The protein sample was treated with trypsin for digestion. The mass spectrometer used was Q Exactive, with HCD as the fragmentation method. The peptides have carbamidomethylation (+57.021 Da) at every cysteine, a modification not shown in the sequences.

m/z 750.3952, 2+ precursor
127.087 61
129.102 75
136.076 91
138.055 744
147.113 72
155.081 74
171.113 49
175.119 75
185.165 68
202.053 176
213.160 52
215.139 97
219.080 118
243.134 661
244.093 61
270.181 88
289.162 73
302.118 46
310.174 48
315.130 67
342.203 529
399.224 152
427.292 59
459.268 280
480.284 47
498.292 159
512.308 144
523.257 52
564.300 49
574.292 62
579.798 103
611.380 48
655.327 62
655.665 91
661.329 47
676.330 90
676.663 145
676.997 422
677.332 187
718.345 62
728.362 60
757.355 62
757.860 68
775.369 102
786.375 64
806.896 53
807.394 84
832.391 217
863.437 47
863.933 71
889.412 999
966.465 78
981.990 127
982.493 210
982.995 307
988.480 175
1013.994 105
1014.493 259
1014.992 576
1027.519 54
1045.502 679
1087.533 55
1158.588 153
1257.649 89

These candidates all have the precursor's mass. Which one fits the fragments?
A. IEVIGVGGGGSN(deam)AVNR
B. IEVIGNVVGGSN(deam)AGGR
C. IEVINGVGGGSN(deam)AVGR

A. The number of matched b and y ions is 19 for A, 12 for B and 11 for C.

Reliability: secure, 99%
Ion assignments: 171.113: internal IG, 175.119: y1, 185.165: internal VI-CO, 213.160: internal VI, 215.139: a2, 243.134: b2, 270.181: internal VIG, 289.162: y2, 342.203: b3, 399.224: internal EVIG, 459.268: y4, 512.308: b5, 523.257: y12(2+), 574.292: y5, 579.798: y13(2+), 611.380: b6, 661.329: y6, 718.345: y7, 757.355: y8-H2O, 775.369: y8, 832.391: y9, 889.412: y10, 988.480: y11, 1045.502: y12, 1158.588: y13, 1257.649: y14